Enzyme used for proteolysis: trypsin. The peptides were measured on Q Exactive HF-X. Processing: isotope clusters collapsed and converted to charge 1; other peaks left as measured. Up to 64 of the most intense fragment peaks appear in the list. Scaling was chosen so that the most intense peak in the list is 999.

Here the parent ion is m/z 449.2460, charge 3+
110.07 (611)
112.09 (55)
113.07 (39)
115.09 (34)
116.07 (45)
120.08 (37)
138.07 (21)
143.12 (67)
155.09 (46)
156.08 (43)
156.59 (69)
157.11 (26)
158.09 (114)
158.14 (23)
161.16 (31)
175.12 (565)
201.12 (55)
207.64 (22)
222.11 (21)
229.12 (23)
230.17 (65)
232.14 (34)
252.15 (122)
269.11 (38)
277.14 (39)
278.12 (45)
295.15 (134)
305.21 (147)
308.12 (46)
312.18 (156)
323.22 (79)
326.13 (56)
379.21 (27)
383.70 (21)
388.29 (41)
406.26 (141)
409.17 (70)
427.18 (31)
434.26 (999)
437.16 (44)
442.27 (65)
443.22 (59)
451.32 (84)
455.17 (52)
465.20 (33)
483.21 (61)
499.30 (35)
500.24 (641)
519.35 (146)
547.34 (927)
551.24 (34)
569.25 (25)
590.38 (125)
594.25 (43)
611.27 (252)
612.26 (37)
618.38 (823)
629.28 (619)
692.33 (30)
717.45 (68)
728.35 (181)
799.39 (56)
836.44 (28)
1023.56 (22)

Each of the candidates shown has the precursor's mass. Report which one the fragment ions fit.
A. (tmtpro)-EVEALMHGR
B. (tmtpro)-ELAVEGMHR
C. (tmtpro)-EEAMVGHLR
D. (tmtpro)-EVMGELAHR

The answer is B. The counts of b and y ions that match are 4 for A, 13 for B, 2 for C and 4 for D.

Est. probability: 0.99
Peaks accounted for: 434.26 = b1; 547.34 = b2; 618.38 = b3; 500.24 = y4; 629.28 = y5; 110.07 = imm(H); 175.12 = y1; 611.27 = y5-H2O; 728.35 = y6; 312.18 = y2; 305.21 = intact tag; 519.35 = a2; 406.26 = a1; 295.15 = y2-NH3; 590.38 = a3; 158.09 = y1-NH3; 156.59 = y2++; 717.45 = b4; 483.21 = y4-NH3; 443.22 = y3; 799.39 = y7; 326.13 = GMH internal; 201.12 = VE-CO internal; 112.09 = imm(R-NH3); 455.17 = EGMH internal; 269.11 = MH internal; 612.26 = y5-NH3; 157.11 = y1-H2O; 229.12 = VE internal; 222.11 = y3++